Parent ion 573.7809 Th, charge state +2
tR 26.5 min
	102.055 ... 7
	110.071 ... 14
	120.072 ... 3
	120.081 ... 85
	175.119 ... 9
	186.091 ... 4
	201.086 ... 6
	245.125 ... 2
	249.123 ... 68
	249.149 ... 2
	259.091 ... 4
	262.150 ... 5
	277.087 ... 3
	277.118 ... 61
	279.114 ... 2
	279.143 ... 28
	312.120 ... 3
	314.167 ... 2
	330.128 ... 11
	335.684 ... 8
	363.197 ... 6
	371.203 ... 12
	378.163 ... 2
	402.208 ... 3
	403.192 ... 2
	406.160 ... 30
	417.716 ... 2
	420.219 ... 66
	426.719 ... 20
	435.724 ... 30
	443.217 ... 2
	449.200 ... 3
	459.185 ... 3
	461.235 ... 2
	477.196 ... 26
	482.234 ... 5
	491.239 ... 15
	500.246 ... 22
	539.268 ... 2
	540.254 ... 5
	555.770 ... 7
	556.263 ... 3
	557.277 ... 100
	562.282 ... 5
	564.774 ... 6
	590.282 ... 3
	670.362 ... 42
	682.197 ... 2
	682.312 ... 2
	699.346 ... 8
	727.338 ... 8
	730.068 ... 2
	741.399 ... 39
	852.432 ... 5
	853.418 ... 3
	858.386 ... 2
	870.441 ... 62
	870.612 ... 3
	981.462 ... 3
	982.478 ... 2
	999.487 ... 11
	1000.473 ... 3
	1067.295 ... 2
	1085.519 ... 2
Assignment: FEEALHGTSR, probability 0.99
Molecular formula: C49H75N15O17 | Calculated mass: 1145.5465 Da | Intensity explained: 93% | Backbone bonds with an ion: 9 of 9 | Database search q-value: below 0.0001 | Source protein: Sedoheptulose-1,7-bisphosphatase, chloroplastic (AXG93_868s1570, A0A176VK27) | Observed mass: 1145.547 Da | Order not shown by the fragments: none
Peaks accounted for: {"E immonium": 102.055, "H immonium": 110.071, "F immonium": 120.081, "y1": 175.119, "internal EA": 201.086, "y2-NH3": 245.125, "a2": 249.123, "internal EE": 259.091, "y2": 262.150, "b2": 277.118, "y5^2": 279.143, "internal EEA-H2O": 312.120, "internal EEA": 330.128, "y6^2": 335.684, "y3": 363.197, "y7^2": 371.203, "a3": 378.163, "y4-H2O": 402.208, "y4-NH3": 403.192, "b3": 406.160, "y4": 420.219, "y8-H2O^2": 426.719, "y8^2": 435.724, "a4": 449.200, "b4-H2O": 459.185, "b4": 477.196, "y9-H2O^2": 491.239, "y9^2": 500.246, "y5-H2O": 539.268, "y5-NH3": 540.254, "y5": 557.277, "a5": 562.282, "precursor-H2O^2": 564.774, "b5": 590.282, "y6": 670.362, "a6": 699.346, "b6": 727.338, "y7": 741.399, "y8-H2O": 852.432, "y8-NH3": 853.418, "y8": 870.441, "y9": 999.487}

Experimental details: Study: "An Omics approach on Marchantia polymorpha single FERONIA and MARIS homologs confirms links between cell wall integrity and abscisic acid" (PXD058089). In terms of species, the sample is from Marchantia polymorpha. Sample details: run type: fraction series; material: thallus with rhizoids; pooled conditions: Tak-1, Tak-2, Mpfer-1, Mpmri-1; extract: strong cation exchange fractionation; fraction: SCX fraction 8. Proteolytic enzyme: trypsin. Mass spectrometer Q Exactive Plus, fragmentation HCD.